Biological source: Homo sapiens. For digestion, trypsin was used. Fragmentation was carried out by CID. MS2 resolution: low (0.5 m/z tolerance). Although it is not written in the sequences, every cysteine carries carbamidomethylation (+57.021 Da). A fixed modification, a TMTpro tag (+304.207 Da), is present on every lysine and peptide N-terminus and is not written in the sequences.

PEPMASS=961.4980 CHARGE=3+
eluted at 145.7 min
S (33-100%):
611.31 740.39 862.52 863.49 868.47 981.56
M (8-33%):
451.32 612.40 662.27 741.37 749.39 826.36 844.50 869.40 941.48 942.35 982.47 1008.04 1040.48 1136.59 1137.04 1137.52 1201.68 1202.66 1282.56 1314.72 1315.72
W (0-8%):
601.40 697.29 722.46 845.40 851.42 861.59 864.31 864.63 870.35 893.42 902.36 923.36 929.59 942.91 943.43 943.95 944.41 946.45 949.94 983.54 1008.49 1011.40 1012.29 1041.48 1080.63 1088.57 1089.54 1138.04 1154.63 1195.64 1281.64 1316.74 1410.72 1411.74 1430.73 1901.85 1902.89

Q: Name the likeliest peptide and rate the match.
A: EDLSLPELLDEEDVLQECK (confidence 99%)

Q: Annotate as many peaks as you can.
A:
862.52 b5
611.31 y2
868.47 y4
740.39 y3
863.49 b5 iso1
981.56 y5
1137.04 b17^2+
941.48 b6-H2O
1314.72 b9
869.40 y4 iso1
451.32 y1
741.37 y3 iso1
982.47 y5 iso1
844.50 b5-H2O or b12^2+
1315.72 b9 iso1
612.40 y2 iso1
1201.68 b8
662.27 b3
749.39 b4
1008.04 b15^2+
1202.66 b8 iso1
1088.57 b7
851.42 y4-NH3
1195.64 y7
1902.89 b14 iso1
1901.85 b14
1089.54 b7 iso1
722.46 y3-H2O
1080.63 y6

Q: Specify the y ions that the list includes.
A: y1, y2, y3, y4, y5, y6 and y7.

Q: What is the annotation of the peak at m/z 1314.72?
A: m/z 1314.72 = b9; the first 9 residues (EDLSLPELL), charge 1+.

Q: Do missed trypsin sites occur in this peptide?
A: No.

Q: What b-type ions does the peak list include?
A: b3, b4, b5, b7, b8, b9, b14, b15 and b17.